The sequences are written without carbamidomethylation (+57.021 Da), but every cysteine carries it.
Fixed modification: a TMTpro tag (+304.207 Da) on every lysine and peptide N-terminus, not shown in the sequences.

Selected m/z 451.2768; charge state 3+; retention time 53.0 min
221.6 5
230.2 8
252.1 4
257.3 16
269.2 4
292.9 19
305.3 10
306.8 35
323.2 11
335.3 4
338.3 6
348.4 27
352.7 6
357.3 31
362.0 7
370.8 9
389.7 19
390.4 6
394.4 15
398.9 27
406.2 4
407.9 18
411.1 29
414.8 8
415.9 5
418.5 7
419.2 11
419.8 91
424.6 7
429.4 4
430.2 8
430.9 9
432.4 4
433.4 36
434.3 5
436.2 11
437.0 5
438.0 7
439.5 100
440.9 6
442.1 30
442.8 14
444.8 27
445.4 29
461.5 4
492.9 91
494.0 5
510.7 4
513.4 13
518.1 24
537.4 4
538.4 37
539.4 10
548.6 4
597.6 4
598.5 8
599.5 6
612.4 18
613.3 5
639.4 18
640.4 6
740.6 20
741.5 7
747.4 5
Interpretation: HAVTTSK [fairly confident, 95%]
Modified residues: only the fixed ones
Explained intensity: 35%
From protein: GTP-binding protein 10 (GTPBP10, A4D1E9)
Location: 377-383
Protein's organism: Homo sapiens
Order taken from the database: H1-A2, S6-K7
Ions assigned:
221.6 5 ?
230.2 8 ?
252.1 4 ?
257.3 16 b2 2+
269.2 4 ?
292.9 19 ?
305.3 10 ?
306.8 35 b3 2+
323.2 11 ?
335.3 4 ?
338.3 6 ?
348.4 27 b4-H2O 2+
352.7 6 ?
357.3 31 b4 2+
362.0 7 ?
370.8 9 y4 2+
389.7 19 ?
390.4 6 ?
394.4 15 ?
398.9 27 b5-H2O 2+
406.2 4 ?
407.9 18 b5 2+
411.1 29 ?
414.8 8 ?
415.9 5 ?
418.5 7 ?
419.2 11 ?
419.8 91 ?
424.6 7 ?
429.4 4 ?
430.2 8 ?
430.9 9 ?
432.4 4 ?
433.4 36 y1-H2O
434.3 5 ?
436.2 11 ?
437.0 5 ?
438.0 7 ?
439.5 100 ?
440.9 6 ?
442.1 30 ?
442.8 14 ?
444.8 27 ?
445.4 29 precursor-H2O 3+
461.5 4 ?
492.9 91 ?
494.0 5 ?
510.7 4 ?
513.4 13 b2
518.1 24 ?
537.4 4 ?
538.4 37 y2
539.4 10 y2 isotope
548.6 4 ?
597.6 4 ?
598.5 8 ?
599.5 6 ?
612.4 18 b3
613.3 5 b3 isotope
639.4 18 y3
640.4 6 y3 isotope
740.6 20 y4
741.5 7 y4 isotope
747.4 5 ?

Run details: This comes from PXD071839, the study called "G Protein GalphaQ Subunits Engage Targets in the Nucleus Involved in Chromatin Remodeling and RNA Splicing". Sample organism: Homo sapiens. Sample conditions: strain: HEK293A; material: cells; extract: streptavidin pulldown of biotinylated proteins; multiplexed conditions: Galphaq(Q209L)-TurboID, Galphaq(wild type)-TurboID, TurboID-CaaX control. Protease used: trypsin. Which instrument and fragmentation? Orbitrap Fusion and CID. The fragment scans are low resolution (about ±0.5 m/z).